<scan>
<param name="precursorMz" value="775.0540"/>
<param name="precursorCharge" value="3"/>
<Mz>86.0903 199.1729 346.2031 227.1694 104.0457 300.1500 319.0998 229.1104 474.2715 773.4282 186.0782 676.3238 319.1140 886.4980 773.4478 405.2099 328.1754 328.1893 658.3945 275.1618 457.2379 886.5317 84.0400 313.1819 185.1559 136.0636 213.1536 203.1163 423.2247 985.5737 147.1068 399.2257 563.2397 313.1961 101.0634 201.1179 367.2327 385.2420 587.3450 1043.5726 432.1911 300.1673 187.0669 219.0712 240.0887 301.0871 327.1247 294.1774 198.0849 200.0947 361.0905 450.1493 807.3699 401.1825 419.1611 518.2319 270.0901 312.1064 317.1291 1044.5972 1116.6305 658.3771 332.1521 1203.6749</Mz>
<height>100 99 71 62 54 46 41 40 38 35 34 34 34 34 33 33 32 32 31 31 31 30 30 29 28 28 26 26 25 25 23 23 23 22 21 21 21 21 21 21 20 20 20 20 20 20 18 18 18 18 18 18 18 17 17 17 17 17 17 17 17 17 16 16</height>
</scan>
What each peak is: 346.2031 y4 | 474.2715 y5 | 587.3450 y6 | 294.1774 y6(2+) | 658.3945 y7 | 773.4282 y8 | 886.4980 y9 | 985.5737 y10 | 1116.6305 y11 | 676.3238 b6 | 807.3699 b7 | 101.0634 y2-NH3(2+) | 457.2379 y5-NH3 | 317.1291 int. MGQ | 328.1893 int. VID | 399.2257 int. VIDA | 401.1825 int. GQQS | 450.1493 int. MC(cam)SA
Rank 1: IIMC(cam)SAMGQQSMVIDAIQAGAK
Conf.: 0.90
Modified residues: carbamidomethylation on C4 | Molecular formula: C96H167N27O31S4 | Calculated monoisotopic mass: 2322.1204 Da | Bonds covered: 10 of 21 | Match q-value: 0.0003 | Taxon: Bacillus subtilis | Stretches of unproven order: I1-A6, G8-S11, A19-K22

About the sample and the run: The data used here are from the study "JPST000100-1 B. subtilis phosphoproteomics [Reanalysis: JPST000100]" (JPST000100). The sample was taken from Bacillus subtilis. Sample details: extract: phosphopeptide enrichment. The sample was digested using trypsin. The mass spectrometer was TripleTOF 5600.